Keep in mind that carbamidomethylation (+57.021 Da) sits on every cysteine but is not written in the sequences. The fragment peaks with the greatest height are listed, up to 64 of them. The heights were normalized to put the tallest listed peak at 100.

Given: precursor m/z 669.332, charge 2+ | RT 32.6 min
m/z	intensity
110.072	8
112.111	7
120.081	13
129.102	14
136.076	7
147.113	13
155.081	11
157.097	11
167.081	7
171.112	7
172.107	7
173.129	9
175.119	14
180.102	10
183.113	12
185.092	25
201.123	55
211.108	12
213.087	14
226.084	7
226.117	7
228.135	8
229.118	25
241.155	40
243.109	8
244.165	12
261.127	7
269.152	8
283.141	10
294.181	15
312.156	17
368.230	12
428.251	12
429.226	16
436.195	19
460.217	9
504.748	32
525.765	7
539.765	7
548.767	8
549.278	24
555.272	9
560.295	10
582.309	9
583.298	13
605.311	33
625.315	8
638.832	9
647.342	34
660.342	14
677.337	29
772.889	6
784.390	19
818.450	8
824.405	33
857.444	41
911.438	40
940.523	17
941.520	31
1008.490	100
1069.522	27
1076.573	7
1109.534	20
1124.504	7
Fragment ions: 175.119: y1, 436.195: y3, 549.278: y4, 677.337: y5, 824.405: y6, 911.438: y7, 1008.490: y8, 504.748: y8^2+, 1109.534: y9, 555.272: y9^2+, 229.118: b2, 211.108: b2-H2O, 312.156: b3-H2O, 201.123: a2, 157.097: internal-PS-CO, 167.081: internal-PS-H2O, 185.092: internal-PS, 460.217: internal-PSFQ, 120.081: imm(F)
Top hit: EVTPSFQITCR
ID confidence: 99%
Formula: C57H92N16O19S
Calculated monoisotopic mass: 1336.6445 Da
Intensity explained: 45%
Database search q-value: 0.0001
Source protein: Desmoglein 3 (DSG3, E1BM91)
Position in protein: 117-127
Protein's organism: Bos taurus
Order taken from the database: E1-V2, T9-C10

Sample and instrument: The analysed material came from Bos taurus. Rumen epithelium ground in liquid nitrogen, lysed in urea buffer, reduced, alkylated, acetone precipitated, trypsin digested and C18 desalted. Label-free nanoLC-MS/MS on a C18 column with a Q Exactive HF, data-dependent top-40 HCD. Sample conditions: strain: Holstein; material: rumen epithelium. The proteins had been digested by trypsin. Peptides were fragmented with HCD and the spectra were recorded on Q Exactive HF.